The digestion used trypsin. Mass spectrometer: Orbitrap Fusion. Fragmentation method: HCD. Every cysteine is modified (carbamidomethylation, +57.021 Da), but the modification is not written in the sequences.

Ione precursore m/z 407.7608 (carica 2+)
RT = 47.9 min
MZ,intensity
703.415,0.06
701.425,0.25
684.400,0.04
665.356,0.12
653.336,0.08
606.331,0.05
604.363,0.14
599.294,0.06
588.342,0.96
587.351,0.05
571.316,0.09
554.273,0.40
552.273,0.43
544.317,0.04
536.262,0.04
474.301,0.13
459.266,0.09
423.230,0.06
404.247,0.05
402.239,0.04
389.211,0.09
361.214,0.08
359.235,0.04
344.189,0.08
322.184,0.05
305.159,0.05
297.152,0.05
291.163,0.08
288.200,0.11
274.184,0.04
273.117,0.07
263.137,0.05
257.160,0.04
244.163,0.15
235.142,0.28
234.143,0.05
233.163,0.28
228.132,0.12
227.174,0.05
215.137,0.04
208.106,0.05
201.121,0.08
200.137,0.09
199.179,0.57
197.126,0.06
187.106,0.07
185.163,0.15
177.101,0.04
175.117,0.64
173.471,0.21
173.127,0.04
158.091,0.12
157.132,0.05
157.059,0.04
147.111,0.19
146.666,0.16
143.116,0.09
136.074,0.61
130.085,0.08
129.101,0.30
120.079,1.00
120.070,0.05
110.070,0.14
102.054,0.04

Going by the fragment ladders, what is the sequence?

A neutral mass of 813.507 Da follows from the precursor at m/z 407.7608 with charge 2+.

Series: y; read from: C-terminus; start: water plus a proton (19.018):
y1 175.117: +156.099 = R
y2 274.184: +99.067 = V
y3 361.214: +87.030 = S
y4 474.301: +113.087 = L/I
y5 588.342: +114.041 = N
y6 701.425: +113.083 = L/I
MH+ - last y ion: 113.09 = L/I

The matched sequence, IINLSVR, has a theoretical mass of 813.507 Da. The masses do not tell L from I, so that choice is not read from the ladders.

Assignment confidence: 0.99
Matched peaks:
y1-NH3: 158.091
y1: 175.117
a2: 199.179
b2: 227.174
y2-NH3: 257.160
y2: 274.184
y3-NH3: 344.189
y3: 361.214
y4: 474.301
y5-NH3: 571.316
y5: 588.342
y6-NH3: 684.400
y6: 701.425